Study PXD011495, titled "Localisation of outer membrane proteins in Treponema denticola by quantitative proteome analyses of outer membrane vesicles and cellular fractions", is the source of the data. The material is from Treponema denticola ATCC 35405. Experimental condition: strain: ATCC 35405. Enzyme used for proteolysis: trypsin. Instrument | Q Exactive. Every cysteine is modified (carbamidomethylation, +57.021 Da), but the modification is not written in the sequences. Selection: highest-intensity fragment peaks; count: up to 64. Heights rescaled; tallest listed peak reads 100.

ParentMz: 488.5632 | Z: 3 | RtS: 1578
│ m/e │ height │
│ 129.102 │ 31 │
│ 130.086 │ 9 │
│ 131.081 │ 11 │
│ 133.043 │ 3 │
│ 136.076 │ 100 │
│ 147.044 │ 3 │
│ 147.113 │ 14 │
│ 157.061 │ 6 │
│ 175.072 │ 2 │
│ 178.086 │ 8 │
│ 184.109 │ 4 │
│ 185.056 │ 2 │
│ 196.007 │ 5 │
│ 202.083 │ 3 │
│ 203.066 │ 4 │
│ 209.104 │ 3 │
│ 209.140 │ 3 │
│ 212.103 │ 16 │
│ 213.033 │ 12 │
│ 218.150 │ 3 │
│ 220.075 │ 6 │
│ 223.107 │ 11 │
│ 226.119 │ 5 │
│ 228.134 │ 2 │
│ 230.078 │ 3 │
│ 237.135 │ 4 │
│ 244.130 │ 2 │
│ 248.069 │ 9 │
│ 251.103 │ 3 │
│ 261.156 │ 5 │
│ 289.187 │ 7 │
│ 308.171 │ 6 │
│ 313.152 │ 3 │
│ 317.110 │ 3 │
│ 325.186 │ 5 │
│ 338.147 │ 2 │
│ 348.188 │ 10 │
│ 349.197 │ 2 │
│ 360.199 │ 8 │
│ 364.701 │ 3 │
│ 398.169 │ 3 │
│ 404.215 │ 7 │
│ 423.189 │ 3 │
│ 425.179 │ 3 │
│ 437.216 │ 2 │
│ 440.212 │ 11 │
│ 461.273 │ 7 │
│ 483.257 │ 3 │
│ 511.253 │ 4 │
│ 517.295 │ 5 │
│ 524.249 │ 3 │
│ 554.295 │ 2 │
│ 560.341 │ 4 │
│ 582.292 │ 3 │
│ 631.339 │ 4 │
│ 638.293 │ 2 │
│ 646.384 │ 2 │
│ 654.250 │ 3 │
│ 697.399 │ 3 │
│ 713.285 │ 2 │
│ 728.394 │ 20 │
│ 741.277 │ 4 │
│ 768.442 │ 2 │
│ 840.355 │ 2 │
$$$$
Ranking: {"YSDNSEAHVISNK": 0.99}
Formula: C61H94N18O24
Theoretical neutral mass: 1462.6688 Da
Mass error: -0.7 ppm
Matched intensity: 57%
Bonds covered: 8 of 12
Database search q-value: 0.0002
Protein match: DUF4139 domain-containing protein (TDE_1089, Q73NR3)
Residues the ladder does not order: Y1-S2, D3-E6
Fragment matches:
mz,ion
136.08,immonium Y
129.10,y1-H2O
147.11,y1
223.11,a2
131.08,y2++
348.19,y3
130.09,y1-NH3
461.27,y4
308.17,int AHV
261.16,y2
203.07,int SD
560.34,y5
237.14,int HV
209.14,int HV-CO
202.08,int NS
697.40,y6
251.10,b2
425.18,int SEAH
209.10,int AH
230.08,int DN
317.11,int SDN
437.22,int EAHV
338.15,int EAH
244.13,y2-NH3
768.44,y7
175.07,int SD-CO
185.06,int SD-H2O